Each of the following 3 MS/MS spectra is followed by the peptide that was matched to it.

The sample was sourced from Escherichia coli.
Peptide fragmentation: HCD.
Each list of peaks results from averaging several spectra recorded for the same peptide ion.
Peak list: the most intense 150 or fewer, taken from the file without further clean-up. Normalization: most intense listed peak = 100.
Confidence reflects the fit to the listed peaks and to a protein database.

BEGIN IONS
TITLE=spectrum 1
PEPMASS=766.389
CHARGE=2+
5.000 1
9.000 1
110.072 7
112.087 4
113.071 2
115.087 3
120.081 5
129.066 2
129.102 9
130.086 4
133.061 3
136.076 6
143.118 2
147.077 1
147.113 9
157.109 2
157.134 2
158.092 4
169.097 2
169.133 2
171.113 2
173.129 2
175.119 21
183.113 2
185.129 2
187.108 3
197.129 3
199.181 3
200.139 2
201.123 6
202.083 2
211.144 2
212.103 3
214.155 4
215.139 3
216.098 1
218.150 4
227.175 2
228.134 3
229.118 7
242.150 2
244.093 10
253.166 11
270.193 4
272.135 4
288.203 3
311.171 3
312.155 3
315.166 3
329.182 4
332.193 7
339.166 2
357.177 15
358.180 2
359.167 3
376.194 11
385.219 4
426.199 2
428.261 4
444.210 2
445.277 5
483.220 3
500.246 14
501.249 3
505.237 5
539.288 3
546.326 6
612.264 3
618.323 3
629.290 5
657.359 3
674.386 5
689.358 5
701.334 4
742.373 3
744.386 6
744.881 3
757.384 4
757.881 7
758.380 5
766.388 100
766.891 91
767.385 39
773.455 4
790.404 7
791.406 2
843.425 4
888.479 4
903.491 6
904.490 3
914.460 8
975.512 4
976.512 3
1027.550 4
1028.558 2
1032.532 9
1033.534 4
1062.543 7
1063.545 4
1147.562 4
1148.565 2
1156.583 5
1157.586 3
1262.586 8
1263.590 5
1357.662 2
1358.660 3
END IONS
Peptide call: IRDDELTAIESNR
P(correct): 99%
Annotated peaks: 112.09 R-NH3 immonium | 157.11 y(1)-H2O | 157.13 internal-AI-CO | 158.09 y(1)-NH3 | 175.12 y(1) | 185.13 internal-AI | 197.13 internal-LT-H2O | 202.08 internal-SN | 215.14 internal-LT | 253.17 b(2)-NH3 | 270.19 b(2) | 272.14 y(2)-NH3 | 358.18 y(3)-H2O | 359.17 y(3)-NH3 | 376.19 y(3) | 385.22 b(3) | 444.21 internal-IESN | 483.22 b(4)-NH3 | 500.25 b(4) | 501.25 b(4) iso1 | 505.24 y(4) | 612.26 b(5)-NH3 | 618.32 y(5) | 629.29 b(5) | 689.36 y(6) | 701.33 y(12)-NH3²⁺ | 742.37 b(6) | 757.38 precursor-H2O²⁺ | 757.88 precursor-NH3²⁺ | 758.38 precursor-NH3²⁺ iso1 | 766.39 precursor²⁺ | 766.89 precursor²⁺ iso1 | 767.39 precursor²⁺ iso2 | 790.40 y(7) | 791.41 y(7) iso1 | 843.43 b(7) | 903.49 y(8) | 904.49 y(8) iso1 | 914.46 b(8) | 1027.55 b(9) | 1028.56 b(9) iso1 | 1032.53 y(9) | 1033.53 y(9) iso1 | 1147.56 y(10) | 1148.57 y(10) iso1 | 1156.58 b(10) | 1157.59 b(10) iso1 | 1262.59 y(11) | 1263.59 y(11) iso1 | 1357.66 b(12) | 1358.66 b(12) iso1

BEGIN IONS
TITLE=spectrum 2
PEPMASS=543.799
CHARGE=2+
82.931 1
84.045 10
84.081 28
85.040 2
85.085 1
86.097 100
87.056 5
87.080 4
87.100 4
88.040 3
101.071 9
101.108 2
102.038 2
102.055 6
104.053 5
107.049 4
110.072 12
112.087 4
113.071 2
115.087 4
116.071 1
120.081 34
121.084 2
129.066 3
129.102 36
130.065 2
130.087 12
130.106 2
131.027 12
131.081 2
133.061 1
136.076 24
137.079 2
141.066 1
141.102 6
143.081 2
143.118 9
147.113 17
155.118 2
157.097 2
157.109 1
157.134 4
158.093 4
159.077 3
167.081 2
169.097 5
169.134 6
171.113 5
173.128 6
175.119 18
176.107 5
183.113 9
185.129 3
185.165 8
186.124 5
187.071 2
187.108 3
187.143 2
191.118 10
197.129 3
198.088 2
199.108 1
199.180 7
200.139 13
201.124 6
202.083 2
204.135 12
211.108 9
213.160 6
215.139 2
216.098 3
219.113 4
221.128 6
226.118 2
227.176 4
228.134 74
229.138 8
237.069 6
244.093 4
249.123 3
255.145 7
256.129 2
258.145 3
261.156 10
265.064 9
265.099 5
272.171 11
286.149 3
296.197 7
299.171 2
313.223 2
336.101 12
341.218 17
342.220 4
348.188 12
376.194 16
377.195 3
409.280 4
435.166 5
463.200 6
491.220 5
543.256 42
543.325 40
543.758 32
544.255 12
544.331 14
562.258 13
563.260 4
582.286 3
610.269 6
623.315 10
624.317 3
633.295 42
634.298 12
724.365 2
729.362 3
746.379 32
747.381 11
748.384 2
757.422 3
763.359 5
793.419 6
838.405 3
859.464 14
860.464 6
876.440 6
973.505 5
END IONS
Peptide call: INIIAADSNR
P(correct): 99%
Annotated peaks: 86.10 L/I immonium | 87.06 N immonium | 87.10 L/I immonium iso1 | 88.04 D immonium | 112.09 R-NH3 immonium | 157.11 y(1)-H2O | 158.09 y(1)-NH3 | 175.12 y(1) | 200.14 a(2) | 211.11 b(2)-NH3 | 228.13 b(2) | 229.14 b(2) iso1 | 313.22 a(3) | 341.22 b(3) | 342.22 b(3) iso1 | 376.19 y(3) | 377.20 y(3) iso1 | 491.22 y(4) | 562.26 y(5) | 563.26 y(5) iso1 | 633.30 y(6) | 634.30 y(6) iso1 | 746.38 y(7) | 747.38 y(7) iso1 | 748.38 y(7) iso2 | 859.46 y(8) | 860.46 y(8) iso1 | 973.51 y(9)

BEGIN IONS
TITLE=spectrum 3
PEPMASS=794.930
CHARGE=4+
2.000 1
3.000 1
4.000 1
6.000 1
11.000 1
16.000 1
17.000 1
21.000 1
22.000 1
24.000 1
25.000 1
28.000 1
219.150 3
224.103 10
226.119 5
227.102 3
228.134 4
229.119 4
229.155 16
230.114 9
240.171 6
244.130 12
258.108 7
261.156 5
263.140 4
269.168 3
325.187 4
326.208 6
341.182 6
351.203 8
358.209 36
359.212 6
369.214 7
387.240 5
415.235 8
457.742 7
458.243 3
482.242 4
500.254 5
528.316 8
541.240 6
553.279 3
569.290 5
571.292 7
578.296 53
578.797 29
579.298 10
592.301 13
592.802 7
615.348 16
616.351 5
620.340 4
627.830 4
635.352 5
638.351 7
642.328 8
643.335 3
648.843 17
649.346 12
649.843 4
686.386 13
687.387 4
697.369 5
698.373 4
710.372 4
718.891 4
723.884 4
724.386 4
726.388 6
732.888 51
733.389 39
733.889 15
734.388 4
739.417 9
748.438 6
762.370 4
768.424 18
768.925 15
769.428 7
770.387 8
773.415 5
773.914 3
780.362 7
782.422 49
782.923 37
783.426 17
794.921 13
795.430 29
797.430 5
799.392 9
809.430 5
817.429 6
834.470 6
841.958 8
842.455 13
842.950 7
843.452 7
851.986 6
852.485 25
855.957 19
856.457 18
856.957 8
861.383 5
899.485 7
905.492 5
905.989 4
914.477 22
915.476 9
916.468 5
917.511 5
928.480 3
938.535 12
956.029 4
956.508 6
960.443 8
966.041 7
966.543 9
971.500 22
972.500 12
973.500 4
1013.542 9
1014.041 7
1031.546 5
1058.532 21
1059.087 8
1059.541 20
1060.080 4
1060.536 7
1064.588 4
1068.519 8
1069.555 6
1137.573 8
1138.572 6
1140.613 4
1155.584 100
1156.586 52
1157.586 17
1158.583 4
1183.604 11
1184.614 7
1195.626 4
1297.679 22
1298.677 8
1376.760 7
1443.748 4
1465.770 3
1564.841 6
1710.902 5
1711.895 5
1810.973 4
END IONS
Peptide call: IVPGLTMAALSFGHLPAVFVPSGPMASGLPNK
P(correct): 90%
Annotated peaks: 244.13 y(2)-NH3 | 261.16 y(2) | 325.19 internal-LPN | 341.18 y(3)-NH3 | 358.21 y(3) | 359.21 y(3) iso1 | 369.21 internal-PGLT | 415.24 internal-PAVF | 457.74 y(9)²⁺ | 458.24 y(9)²⁺ iso1 | 500.25 internal-PGLTM | 528.32 y(5) | 541.24 internal-PSGPMA | 569.29 y(12)-H2O²⁺ | 571.29 internal-PGLTMA | 578.30 y(12)²⁺ | 578.80 y(12)²⁺ iso1 | 579.30 y(12)²⁺ iso2 | 615.35 y(6) | 616.35 y(6) iso1 | 627.83 y(13)²⁺ | 686.39 y(7) | 687.39 y(7) iso1 | 794.92 precursor⁴⁺ | 817.43 y(8) | 914.48 y(9) | 915.48 y(9) iso1 | 916.47 y(9) iso2 | 956.51 y(29)³⁺ | 971.50 y(10) | 972.50 y(10) iso1 | 973.50 y(10) iso2 | 1058.53 y(11) | 1059.54 y(11) iso1 | 1060.54 y(11) iso2 | 1137.57 y(12)-H2O | 1138.57 y(12)-H2O iso1 | 1155.58 y(12) | 1156.59 y(12) iso1 | 1157.59 y(12) iso2 | 1158.58 y(12) iso3